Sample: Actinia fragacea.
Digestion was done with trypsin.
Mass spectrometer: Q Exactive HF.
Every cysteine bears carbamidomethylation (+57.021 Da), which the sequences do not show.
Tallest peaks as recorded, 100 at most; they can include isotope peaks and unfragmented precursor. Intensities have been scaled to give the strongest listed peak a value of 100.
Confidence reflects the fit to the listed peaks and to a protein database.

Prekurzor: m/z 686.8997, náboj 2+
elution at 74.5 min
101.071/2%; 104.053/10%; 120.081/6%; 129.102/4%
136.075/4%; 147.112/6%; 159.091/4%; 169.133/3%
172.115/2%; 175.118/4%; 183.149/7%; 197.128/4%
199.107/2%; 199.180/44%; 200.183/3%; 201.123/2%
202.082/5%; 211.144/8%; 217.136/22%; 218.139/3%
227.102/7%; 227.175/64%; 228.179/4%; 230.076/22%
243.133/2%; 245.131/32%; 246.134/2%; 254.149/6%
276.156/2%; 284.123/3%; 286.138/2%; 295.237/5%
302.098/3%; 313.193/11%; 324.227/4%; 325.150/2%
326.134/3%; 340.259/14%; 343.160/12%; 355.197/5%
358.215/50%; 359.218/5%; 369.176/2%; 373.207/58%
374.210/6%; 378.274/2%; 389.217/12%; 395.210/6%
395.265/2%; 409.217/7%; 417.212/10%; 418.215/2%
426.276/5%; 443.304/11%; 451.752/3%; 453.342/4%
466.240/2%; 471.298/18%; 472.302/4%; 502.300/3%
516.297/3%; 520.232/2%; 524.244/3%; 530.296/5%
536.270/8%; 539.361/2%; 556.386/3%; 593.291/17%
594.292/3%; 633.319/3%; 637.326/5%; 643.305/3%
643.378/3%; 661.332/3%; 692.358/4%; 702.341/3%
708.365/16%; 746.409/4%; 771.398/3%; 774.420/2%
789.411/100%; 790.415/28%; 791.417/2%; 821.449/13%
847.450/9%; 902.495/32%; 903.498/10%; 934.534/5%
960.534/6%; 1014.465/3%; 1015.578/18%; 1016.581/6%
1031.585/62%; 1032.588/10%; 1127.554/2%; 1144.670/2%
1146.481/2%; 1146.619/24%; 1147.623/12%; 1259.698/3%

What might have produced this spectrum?
LLMLLPVGYPEK
Confidence: confident

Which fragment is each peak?
ion	m/z
immonium M	104.053
y1-H2O+	129.102
immonium Y	136.075
y1+	147.112
int PV-CO	169.133
int LP-CO	183.149
int PV	197.128
int PE-CO	199.107
a2+	199.180
a2+ M+1	200.183
int LP	211.144
int LM-CO	217.136
int LM-CO M+1	218.139
int PE	227.102
b2+	227.175
b2+ M+1	228.179
int LM	245.131
int LM M+1	246.134
int PVG	254.149
y2+	276.156
int LLP	324.227
y3-H2O+	355.197
b3+	358.215
b3+ M+1	359.218
y3+	373.207
y3+ M+1	374.210
y7++	395.210
int PVGY	417.212
int PVGY M+1	418.215
a4+	443.304
y8++	451.752
b4+	471.298
b4+ M+1	472.302
y4+	536.270
y5+	593.291
y5+ M+1	594.292
int PVGYPE	643.305
y6+	692.358
y7-H2O+	771.398
y7+	789.411
y7+ M+1	790.415
y7+ M+2	791.417
y8+	902.495
y8+ M+1	903.498
y9+	1015.578
y9+ M+1	1016.581
y10+	1146.619
y10+ M+1	1147.623
y11+	1259.698
Likely interfering peptide: NDLPLIAIDSFR [z=2] - y1+ 175.118, b2+ 230.076, b3+ 343.160, y3+ 409.217, y4+ 524.244, y5+ 637.326, y6+ 708.365, y7+ 821.449, y8+ 934.534, y9+ 1031.585, y10+ 1144.670